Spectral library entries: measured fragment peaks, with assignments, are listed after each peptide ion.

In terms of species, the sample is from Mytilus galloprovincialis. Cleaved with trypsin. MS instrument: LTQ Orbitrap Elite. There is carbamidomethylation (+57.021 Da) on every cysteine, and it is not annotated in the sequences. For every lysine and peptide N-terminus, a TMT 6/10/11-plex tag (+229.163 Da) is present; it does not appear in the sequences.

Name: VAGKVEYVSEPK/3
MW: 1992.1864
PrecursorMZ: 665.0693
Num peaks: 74
110.071 3
113.411 3
115.000 3
132.142 3
137.490 4
137.651 3
139.051 3
139.555 3
141.620 3
156.967 3
164.164 4
164.170 3
171.313 4
185.073 4
186.153 3
188.160 5
230.170 50 tag ion
248.031 3
251.150 5
251.248 100
253.241 86
255.248 6
257.255 94
261.269 88
269.335 4
277.292 4
301.244 8 a1+
315.203 4
317.202 4
319.209 5
326.283 4
329.239 11 b1+
341.675 4
347.432 4
354.901 4
376.276 12 y1+
376.630 4
379.410 4
399.031 5
400.276 8 b2+
428.879 4
452.457 4
473.328 68 y2+
491.516 4
590.524 5
593.343 5
659.432 4
689.402 24 y4+
714.437 6
788.470 7 y5+
876.836 5
877.413 5
890.989 5
909.107 5
914.408 5
951.538 12 y6+
994.026 5
995.851 6
1031.941 6
1049.602 7
1071.178 6
1080.577 8 y7+
1115.381 5
1170.609 19
1172.604 7
1192.606 6
1192.976 6
1231.990 6
1237.408 6
1299.766 6
1363.750 8
1677.937 13
1761.025 7
1996.717 7
Estimated probability: 99%

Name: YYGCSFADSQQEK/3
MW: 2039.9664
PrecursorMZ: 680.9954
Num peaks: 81
101.020 6
101.071 9 immonium Q
106.631 5
107.687 5
110.071 11
111.392 5
112.646 5
114.170 6
116.645 5
120.081 45 immonium F
134.160 5
136.076 12 immonium Y
140.765 5
144.380 5
153.265 7
165.069 6
175.119 18
175.655 8
183.088 7
188.466 6
200.735 5
230.170 57 tag ion
236.106 6
238.248 6
251.248 79
251.613 6
253.242 64
254.223 6
257.255 75
261.269 100
273.713 6
277.856 6
279.037 6
295.164 6
323.263 6
325.037 8
325.792 6
363.239 6
376.276 44 y1+
377.051 6
393.234 15 b1+
466.282 7
505.319 32 y2+
522.393 7
533.047 6
556.298 17 b2+
562.356 10
567.588 8
582.037 8
586.326 8
613.320 25 b3+
631.274 10
633.382 29 y3+
683.680 7
687.776 7
688.818 8
712.233 7
730.445 26
745.355 15 a4+
747.399 9
747.723 9
753.714 8
773.349 27 b4+
779.287 8
786.073 9
832.384 14 a5+
842.367 17 b5-H2O+
860.381 65 b5+
977.355 9
979.453 33
1007.440 15
1187.439 10
1204.837 9
1205.648 16
1293.316 10
1296.925 10
1487.492 9
1511.611 12
1532.857 10
1645.150 12
1890.829 15
Estimated probability: 99%

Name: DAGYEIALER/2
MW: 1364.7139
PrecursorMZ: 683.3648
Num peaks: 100
100.907 3
102.054 4 immonium E
116.070 5
125.743 3
131.670 3
136.076 11 immonium Y
141.950 4
158.092 5 y1-NH3+
173.698 3
175.119 48 y1+
176.160 3
185.092 3
185.945 3
188.430 4
199.367 4
215.138 4
227.433 3
230.170 14 tag ion
231.853 4
244.091 3
247.988 4
251.153 3
253.241 67
255.261 48
257.255 47
258.639 4
261.268 56
267.082 3
269.124 10
271.542 4
272.210 3
277.895 3
287.135 9 y2-NH3+
293.114 5
304.162 4 y2+
307.185 4
336.315 3
340.183 3
345.199 15 b1+
376.275 6
384.817 3
386.662 4
388.242 4 a2+
396.146 4
396.167 3
403.570 3
418.471 3
418.693 3
421.170 5 internal AGYE
422.312 6
422.595 3
426.197 3
439.691 4
453.820 3
461.633 4
468.969 4
473.256 12 b3+
484.902 4
488.282 5 y4+
508.208 5
512.629 5
516.180 4
533.283 4
544.055 4
545.417 10
556.464 4
587.469 4
601.366 7 y5+
608.323 6 a4+
633.815 5
636.318 25 b4+
669.516 4
716.627 5
737.366 13 a5+
765.362 100 b5+
798.373 5
833.498 5
844.706 5
851.787 6
855.300 5
878.444 22 b6+
939.849 5
949.480 42 b7+
950.893 5
962.172 6
1021.531 79 y9+
1063.565 7
1136.552 19
1183.148 6
1190.557 6
1191.596 6
1193.903 6
1207.597 28
1208.592 65
1210.603 75
1257.600 6
1292.741 6
1302.620 6
1350.104 6
1369.581 6
Estimated probability: 99%

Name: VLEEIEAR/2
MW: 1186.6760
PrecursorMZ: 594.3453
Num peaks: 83
102.054 9 immonium E
114.065 5
115.086 4
116.070 4
145.096 5
158.091 20 y1-NH3+
171.473 2
173.091 10
175.117 47 y1+
178.760 2
187.106 2
188.158 7
201.086 5
202.191 2
212.755 3
213.086 3
215.138 6
229.117 2
229.128 6 y2-NH3+
230.169 49 tag ion
238.243 2
243.132 15
246.154 37 y2+
253.240 44
253.487 2
257.253 53
259.091 4
261.266 57
266.633 2
275.526 2
279.381 2
301.241 11 a1+
302.132 4
306.606 3
318.218 2
322.816 2
328.236 2
329.236 19 b1+
349.894 3
354.163 3 internal LEE-H2O
372.174 15 internal LEE
372.360 3
376.274 3
377.499 2
377.967 2
429.164 3
433.180 3
442.320 13 b2+
448.229 4
449.293 2
459.061 2
488.281 10 y4+
512.197 3
543.366 5 a3+
571.361 37 b3+
617.321 13 y5+
630.786 3
634.859 3
660.308 12
672.405 15 a4+
699.396 6
700.404 74 b4+
706.566 3
727.168 3
746.362 9 y6+
761.792 3
785.490 7 a5+
813.487 24 b5+
859.446 34 y7+
860.682 3
886.475 4
903.378 3
914.536 5 a6+
925.598 3
933.368 4
942.525 25 b6+
958.516 8
1012.520 9
1015.526 10
1029.546 28
1030.552 100
1032.558 38
1183.615 5
Estimated probability: 99%